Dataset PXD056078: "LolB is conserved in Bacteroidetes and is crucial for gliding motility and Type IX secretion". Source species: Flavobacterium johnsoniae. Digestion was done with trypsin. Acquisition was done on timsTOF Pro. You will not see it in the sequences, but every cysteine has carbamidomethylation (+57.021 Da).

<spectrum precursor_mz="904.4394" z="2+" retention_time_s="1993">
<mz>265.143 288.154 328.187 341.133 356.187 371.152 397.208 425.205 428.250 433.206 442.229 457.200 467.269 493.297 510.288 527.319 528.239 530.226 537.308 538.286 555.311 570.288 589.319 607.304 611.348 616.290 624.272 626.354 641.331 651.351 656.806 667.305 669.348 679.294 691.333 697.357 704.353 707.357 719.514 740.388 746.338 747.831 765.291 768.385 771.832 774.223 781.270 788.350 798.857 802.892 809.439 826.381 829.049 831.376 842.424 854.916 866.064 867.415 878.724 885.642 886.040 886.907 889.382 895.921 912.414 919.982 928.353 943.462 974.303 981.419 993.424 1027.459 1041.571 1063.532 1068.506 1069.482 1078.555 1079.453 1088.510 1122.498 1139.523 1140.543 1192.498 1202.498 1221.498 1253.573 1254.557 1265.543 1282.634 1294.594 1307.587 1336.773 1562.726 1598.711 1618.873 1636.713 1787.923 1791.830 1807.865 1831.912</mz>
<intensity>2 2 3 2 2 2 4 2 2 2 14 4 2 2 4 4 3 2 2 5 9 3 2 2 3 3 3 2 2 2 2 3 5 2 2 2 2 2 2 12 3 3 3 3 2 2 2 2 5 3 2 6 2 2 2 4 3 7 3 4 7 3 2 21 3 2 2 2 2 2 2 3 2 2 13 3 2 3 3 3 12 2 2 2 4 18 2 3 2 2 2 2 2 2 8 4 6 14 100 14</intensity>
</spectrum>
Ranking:
1. VIDNINASNYDDDIVK, probability 99%
Chemical formula: C77H122N20O30
Theoretical neutral mass: 1806.8636 Da
Mass error: +0.4 ppm
Explained intensity: 48%
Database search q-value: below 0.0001
Protein match: Lipoprotein (SAMN05444388_103141, A0A1M5KMV4)
Fragment matches: 589.319 [y5] | 704.353 [y6] | 867.415 [y7] | 1139.523 [y10] | 1253.573 [y11] | 854.916 [y15++] | 328.187 [b3] | 442.229 [b4] | 555.311 [b5] | 669.348 [b6] | 740.388 [b7] | 1562.726 [b14] | 1122.498 [y10-NH3] | 425.205 [b4-NH3] | 537.308 [b5-H2O] | 538.286 [b5-NH3] | 651.351 [b6-H2O] | 527.319 [a5] | 895.921 [precursor-NH3++] | 1807.865 [precursor]